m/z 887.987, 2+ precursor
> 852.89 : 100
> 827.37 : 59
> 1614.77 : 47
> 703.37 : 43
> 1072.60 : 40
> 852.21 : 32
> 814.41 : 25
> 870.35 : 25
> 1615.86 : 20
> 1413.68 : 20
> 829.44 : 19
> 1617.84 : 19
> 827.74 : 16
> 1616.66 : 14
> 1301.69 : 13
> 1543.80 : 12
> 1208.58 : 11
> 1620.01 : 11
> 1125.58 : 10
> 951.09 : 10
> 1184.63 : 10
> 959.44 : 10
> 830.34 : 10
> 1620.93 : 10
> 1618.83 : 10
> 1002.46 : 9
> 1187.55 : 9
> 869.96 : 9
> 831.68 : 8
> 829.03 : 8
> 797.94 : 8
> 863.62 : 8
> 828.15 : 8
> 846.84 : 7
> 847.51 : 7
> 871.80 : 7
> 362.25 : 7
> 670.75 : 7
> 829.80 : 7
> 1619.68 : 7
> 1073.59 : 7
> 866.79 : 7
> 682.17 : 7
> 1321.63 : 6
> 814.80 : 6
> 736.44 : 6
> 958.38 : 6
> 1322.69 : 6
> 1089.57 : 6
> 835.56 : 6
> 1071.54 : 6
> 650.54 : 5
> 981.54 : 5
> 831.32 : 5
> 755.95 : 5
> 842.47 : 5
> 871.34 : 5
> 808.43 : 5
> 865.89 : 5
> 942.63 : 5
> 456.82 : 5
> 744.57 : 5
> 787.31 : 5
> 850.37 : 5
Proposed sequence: (tmtpro)-GPEDLWSLVLEGR, probability 99%
Mods: a TMTpro tag on the N-terminus
Elemental formula: C74[13C]7H128N18[15N]2O24
Share of listed intensity explained: 23%
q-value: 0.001
Protein match: Malonyl CoA-acyl carrier protein transacylase (KY5_7334, A0A291QLB3)
Location: 2292-2304
Taxon: Streptomyces formicae
Matched peaks: b4+ 703.37 | y9+ 1072.60 | y12+ 1413.68 | b9+ 1301.69 | b11+ 1543.80 | b8-H2O+ 1184.63 | y8+ 959.44 | b6+ 1002.46 | y10+ 1187.55 | b1+ 362.25 | y9+ M+1 1073.59 | b7+ 1089.57 | b7-H2O+ 1071.54

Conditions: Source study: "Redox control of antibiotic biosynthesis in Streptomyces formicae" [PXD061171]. The specimen is from Streptomyces formicae. Recorded for this sample: material: whole-cell biomass; medium: SFM agar; time: 5 days growth. Protease for the digest: trypsin. The fragmentation method was CID, and the measurements were made on Orbitrap Eclipse. The fragment scans are low resolution (about ±0.5 m/z).